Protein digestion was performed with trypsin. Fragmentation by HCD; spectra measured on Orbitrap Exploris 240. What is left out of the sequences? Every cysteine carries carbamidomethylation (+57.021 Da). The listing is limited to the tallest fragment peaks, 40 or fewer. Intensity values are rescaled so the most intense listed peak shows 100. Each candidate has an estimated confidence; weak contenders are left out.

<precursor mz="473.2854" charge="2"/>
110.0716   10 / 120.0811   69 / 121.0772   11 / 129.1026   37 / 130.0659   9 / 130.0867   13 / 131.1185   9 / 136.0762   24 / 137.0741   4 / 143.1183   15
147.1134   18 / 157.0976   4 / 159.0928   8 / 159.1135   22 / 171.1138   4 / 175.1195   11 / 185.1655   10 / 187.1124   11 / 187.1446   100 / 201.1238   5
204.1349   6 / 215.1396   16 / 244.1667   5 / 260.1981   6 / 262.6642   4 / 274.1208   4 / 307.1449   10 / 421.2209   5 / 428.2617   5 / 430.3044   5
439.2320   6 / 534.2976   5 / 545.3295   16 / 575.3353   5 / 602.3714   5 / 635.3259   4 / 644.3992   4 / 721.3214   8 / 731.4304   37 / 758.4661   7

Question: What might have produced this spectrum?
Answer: TLSVN[Deamidated]GILK, firm

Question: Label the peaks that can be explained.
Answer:
129.10 → y1-H2O
130.09 → y1-NH3
147.11 → y1
187.14 → a2
215.14 → b2
260.20 → y2
430.30 → y4
545.33 → y5
644.40 → y6
731.43 → y7